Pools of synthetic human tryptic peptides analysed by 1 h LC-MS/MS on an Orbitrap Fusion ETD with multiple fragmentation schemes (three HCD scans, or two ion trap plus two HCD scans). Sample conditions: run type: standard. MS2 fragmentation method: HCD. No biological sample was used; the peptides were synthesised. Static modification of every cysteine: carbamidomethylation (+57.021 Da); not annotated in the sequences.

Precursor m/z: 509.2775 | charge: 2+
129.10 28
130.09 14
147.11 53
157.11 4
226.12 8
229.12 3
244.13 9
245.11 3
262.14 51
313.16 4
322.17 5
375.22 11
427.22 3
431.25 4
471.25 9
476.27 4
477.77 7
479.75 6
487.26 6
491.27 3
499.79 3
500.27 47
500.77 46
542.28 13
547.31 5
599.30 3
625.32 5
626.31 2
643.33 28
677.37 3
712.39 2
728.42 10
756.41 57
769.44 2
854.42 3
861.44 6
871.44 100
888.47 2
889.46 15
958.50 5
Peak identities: y1 = 147.11 | y2 = 262.14 | y3 = 375.22 | y4 = 476.27 | y5 = 547.31 | y7 = 861.44 | b3 = 471.25 | b4 = 542.28 | b5 = 643.33 | b5(2+) = 322.17 | b6 = 756.41 | b7 = 871.44 | y1-H2O = 129.10 | y1-NH3 = 130.09 | y2-H2O = 244.13 | y2-NH3 = 245.11 | b5-H2O = 625.32 | b5-NH3 = 626.31 | b5-H2O(2+) = 313.16 | b7-NH3 = 854.42 | b7-H2O(2+) = 427.22 | a6 = 728.42 | p-H2O(2+) = 500.27 | p-NH3(2+) = 500.77 | internal-LD = 229.12
Candidates:
1) RWQATLDK (firm, 99%)
Modifications: none | Mass error: +0.1 ppm | Bonds covered: 6 of 7